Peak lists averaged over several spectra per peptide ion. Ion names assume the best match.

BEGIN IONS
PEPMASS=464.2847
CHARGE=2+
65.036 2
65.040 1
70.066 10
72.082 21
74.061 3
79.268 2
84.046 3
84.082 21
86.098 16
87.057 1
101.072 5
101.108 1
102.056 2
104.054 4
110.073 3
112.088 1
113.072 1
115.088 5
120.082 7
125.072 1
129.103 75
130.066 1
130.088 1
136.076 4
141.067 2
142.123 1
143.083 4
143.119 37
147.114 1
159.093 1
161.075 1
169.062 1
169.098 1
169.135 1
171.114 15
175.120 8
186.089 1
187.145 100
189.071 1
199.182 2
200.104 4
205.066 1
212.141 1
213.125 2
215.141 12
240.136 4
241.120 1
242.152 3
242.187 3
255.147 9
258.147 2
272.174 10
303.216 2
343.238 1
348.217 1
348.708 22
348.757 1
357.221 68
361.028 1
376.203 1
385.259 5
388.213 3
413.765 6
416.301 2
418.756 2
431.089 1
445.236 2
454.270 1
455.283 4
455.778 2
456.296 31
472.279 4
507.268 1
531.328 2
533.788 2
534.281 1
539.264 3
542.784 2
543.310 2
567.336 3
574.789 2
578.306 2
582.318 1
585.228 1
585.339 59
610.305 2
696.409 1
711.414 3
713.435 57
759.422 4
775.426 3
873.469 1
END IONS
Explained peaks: 175.12 = y1 | 272.17 = y2 | 385.26 = y3 | 456.30 = y4 | 585.34 = y5 | 713.44 = y6 | 357.22 = y6^2 | 413.77 = y7^2 | 215.14 = b2 | 343.24 = b3 | 472.28 = b4 | 255.15 = y2-NH3 | 696.41 = y6-NH3 | 348.22 = y6-H2O^2 | 348.71 = y6-NH3^2 | 454.27 = b4-H2O | 74.06 = a1 | 187.15 = a2 | 455.28 = prec-H2O^2 | 455.78 = prec-NH3^2 | 240.14 = int. KE-H2O | 242.19 = int. IK | 258.15 = int. KE | 70.07 = imm. P | 84.05 = imm. E-H2O | 84.08 = imm. K-NH3 | 86.10 = imm. L/I | 101.11 = imm. K | 102.06 = imm. E | 112.09 = imm. R-NH3
Candidates, best first: {"TIKEAIPR": "confident, 99%"}
Modified residues: none
Formula: C41H74N12O12
Calculated monoisotopic mass: 926.5549 Da
Bond coverage: 7 of 7
Protein match: Large ribosomal subunit protein uL14 (rplN, P0ADY3)
Position in protein: 42-49
Species: Escherichia coli
Stretches of unproven order: none

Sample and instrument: The sample originates from Escherichia coli. Fragmentation: HCD.